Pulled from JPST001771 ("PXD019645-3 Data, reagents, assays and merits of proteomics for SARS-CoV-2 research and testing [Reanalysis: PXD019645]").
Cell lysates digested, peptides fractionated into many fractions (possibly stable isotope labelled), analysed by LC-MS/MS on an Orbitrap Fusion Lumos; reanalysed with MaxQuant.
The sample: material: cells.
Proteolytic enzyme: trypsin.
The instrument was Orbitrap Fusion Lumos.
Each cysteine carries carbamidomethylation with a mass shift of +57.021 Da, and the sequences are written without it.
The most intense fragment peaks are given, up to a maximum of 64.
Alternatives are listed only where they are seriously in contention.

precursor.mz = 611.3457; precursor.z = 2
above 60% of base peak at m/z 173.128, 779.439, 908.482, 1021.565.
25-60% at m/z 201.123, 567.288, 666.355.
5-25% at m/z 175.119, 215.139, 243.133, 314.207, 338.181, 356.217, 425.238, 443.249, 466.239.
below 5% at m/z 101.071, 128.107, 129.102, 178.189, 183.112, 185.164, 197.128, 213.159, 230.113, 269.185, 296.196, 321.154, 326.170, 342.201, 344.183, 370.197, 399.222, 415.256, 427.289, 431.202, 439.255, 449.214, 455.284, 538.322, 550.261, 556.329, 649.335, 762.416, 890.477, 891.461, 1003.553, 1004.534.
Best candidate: TVLELVTQYR
Confidence: almost certain
PTMs: none
Molecular formula: C55H92N14O17
Calculated monoisotopic mass: 1220.6765 Da
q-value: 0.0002
Observed mass: 1220.677 Da
Residues the ladder does not order: T1-V2
Fragment matches: {"1021.565": "y8+", "173.128": "a2+", "779.439": "y6+", "908.482": "y7+", "666.355": "y5+", "201.123": "b2+", "567.288": "y4+", "243.133": "internal LE", "215.139": "internal LE-CO", "314.207": "b3+", "443.249": "b4+", "356.217": "internal LEL", "175.119": "y1+", "466.239": "y3+", "338.181": "y2+", "425.238": "b4-H2O+", "321.154": "y2-NH3+", "890.477": "y7-H2O+", "185.164": "internal VL-CO", "296.196": "b3-H2O+", "550.261": "y4-NH3+", "101.071": "imm Q", "556.329": "b5+", "213.159": "internal VL", "891.461": "y7-NH3+", "342.201": "internal VLE", "1004.534": "y8-NH3+", "1003.553": "y8-H2O+", "538.322": "b5-H2O+", "455.284": "internal VLEL", "762.416": "y6-NH3+", "230.113": "internal TQ", "649.335": "y5-NH3+", "449.214": "y3-NH3+", "415.256": "a4+", "183.112": "b2-H2O+"}